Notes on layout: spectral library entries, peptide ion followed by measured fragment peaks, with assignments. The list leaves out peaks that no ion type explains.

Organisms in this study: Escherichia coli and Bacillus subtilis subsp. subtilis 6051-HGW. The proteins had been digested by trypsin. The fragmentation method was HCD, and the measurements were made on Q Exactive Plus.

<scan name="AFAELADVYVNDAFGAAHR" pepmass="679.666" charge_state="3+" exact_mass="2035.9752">
<mz_values>175.119 191.118 201.087 215.139 219.112 243.133 286.141 290.149 314.171 383.217 511.276 610.792 658.338 660.321 718.339 729.380 817.407 958.450 1057.511 1220.589</mz_values>
<intensity_values>8 100 11 6 61 26 11 26 6 7 34 12 32 70 11 27 8 43 29 46</intensity_values>
<label>"y1" "a2" "internal AE" "internal EL-CO" "b2" "internal EL" "internal ADV" "b3" "internal AEL" "y3" "y5" "y11(2+)" "y6" "y12(2+)" "b7" "y7" "b8" "y9" "y10" "y11"</label>
</scan>
ID confidence: confident

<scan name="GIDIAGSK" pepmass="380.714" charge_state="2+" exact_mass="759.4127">
<mz_values>84.081 86.097 129.102 143.118 147.113 171.113 286.143 291.166 362.204 475.283 590.317</mz_values>
<intensity_values>3 100 3 82 3 5 3 5 11 3 15</intensity_values>
<label>"K-NH3 immonium" "L/I immonium" "y1-H2O" "a2" "y1" "b2" "b3" "y3" "y4" "y5" "y6"</label>
</scan>
ID confidence: confident